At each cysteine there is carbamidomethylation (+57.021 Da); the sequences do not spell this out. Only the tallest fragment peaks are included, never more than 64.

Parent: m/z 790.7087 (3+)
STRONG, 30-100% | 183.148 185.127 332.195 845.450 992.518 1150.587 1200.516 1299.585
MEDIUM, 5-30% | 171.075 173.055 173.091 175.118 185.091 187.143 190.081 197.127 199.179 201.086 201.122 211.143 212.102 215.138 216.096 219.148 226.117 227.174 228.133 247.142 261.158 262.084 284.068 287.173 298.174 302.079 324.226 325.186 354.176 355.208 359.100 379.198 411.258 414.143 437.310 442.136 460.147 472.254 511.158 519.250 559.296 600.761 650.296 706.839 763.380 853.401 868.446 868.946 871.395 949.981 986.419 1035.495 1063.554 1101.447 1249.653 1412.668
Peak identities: 201.122 is y2-NH3 | 355.208 is y3 | 173.055 is b2 | 1035.495 is y19 2+
Call: DGQPLNMILDDGGDLTNM(+15.99)VHAK
Conf.: low, 40%
Alternatives: DGQPLNM(+15.99)ILDDGGDLTNMVHAK [very low, 20%]; anything else [low, 40%]
Observed mass: 2369.104 Da

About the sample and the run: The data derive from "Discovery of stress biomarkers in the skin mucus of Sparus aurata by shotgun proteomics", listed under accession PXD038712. Derived from Sparus aurata. Experimental condition: material: skin mucus; treatment: hypoxia. Enzyme used for proteolysis: trypsin. Data were collected on Q Exactive.